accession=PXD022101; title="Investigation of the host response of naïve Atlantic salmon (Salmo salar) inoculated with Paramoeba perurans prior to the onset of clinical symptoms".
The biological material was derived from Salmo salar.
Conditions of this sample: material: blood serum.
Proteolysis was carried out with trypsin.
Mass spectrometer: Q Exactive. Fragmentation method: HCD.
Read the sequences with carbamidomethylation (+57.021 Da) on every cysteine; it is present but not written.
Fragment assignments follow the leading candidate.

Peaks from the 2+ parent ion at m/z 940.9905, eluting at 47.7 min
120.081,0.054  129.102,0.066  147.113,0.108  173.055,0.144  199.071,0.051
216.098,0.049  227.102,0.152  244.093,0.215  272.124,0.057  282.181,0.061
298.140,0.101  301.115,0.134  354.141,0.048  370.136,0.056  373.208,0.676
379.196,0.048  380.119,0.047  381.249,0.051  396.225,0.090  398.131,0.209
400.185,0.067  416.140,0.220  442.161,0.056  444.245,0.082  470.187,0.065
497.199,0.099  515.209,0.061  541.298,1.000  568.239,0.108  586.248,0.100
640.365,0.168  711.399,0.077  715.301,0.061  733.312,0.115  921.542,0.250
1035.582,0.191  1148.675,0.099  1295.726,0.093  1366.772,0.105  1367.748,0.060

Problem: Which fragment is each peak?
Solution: {"y1 +K": 147.113, "y3 +PE": 373.208, "y4 +A": 444.245, "y5 +P": 541.298, "y6 +V": 640.365, "y7 +A": 711.399, "y9 +PL": 921.542, "y10 +N": 1035.582, "y11 +I": 1148.675, "y12 +F": 1295.726, "y13 +A": 1366.772, "b2 +DG": 173.055, "b3 +A": 244.093, "b4 +G": 301.115, "b5 +D": 416.140, "b6 +V": 515.209, "b7 +A": 586.248, "b8 +F": 733.312, "y1-H2O": 129.102, "b5-H2O": 398.131, "b6-H2O": 497.199, "b7-H2O": 568.239, "b8-H2O": 715.301, "a3": 216.098, "int(PE)": 227.102, "int(GDV)": 272.124, "int(PLA)": 282.181, "int(APE)": 298.140, "int(PLAV)": 381.249, "int(NPLA)": 396.225, "imm(F)": 120.081}

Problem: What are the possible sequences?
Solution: DGAGDVAFINPLAVPAPEK
Est. probability: 99%